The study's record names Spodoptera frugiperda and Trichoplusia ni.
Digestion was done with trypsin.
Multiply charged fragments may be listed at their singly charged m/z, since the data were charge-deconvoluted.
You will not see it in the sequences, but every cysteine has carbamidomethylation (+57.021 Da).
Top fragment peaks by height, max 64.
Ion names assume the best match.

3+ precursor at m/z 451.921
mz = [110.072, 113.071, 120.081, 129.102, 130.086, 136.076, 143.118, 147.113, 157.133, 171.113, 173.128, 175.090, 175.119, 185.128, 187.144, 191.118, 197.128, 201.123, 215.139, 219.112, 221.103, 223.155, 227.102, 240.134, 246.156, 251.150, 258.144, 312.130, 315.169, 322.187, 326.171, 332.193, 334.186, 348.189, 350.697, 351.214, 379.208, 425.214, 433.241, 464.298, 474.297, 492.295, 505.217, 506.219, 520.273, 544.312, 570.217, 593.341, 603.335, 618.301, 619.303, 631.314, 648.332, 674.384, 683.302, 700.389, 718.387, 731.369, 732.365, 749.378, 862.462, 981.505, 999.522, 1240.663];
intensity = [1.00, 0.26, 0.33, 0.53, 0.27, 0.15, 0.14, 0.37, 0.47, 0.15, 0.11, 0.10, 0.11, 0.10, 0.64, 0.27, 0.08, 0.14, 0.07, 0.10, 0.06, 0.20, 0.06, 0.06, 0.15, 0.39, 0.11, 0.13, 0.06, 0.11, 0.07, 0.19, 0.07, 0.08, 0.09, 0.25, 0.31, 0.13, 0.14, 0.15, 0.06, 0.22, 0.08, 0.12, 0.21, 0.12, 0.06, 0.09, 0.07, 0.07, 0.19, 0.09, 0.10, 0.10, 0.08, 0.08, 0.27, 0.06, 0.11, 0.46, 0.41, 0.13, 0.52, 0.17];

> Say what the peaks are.
110.072	imm(H)
129.102	y1-H2O
130.086	y1-NH3
143.118	a2
147.113	y1
157.133	internal AL-CO
171.113	b2
185.128	internal AL
187.144	internal LT-CO
197.128	internal LT-H2O
215.139	internal LT
223.155	internal LH-CO
251.150	internal LH
258.144	y2-NH3
315.169	y3-NH3
322.187	internal ALH
332.193	y3
379.208	internal GALH
433.241	y4
464.298	a5
492.295	b5
520.273	y5
648.332	y6
731.369	y7-H2O
749.378	y7
862.462	y8
981.505	y9-H2O
999.522	y9
1240.663	y12

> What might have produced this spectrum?
LGALHLTQSTGQK, 0.99

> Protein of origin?
palmitoyl-protein hydrolase (LOC118264579, A0A9R0EGN1, Spodoptera frugiperda), residues 4 to 16; number of other genes with the same peptide: 1.

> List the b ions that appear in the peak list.
b2 and b5.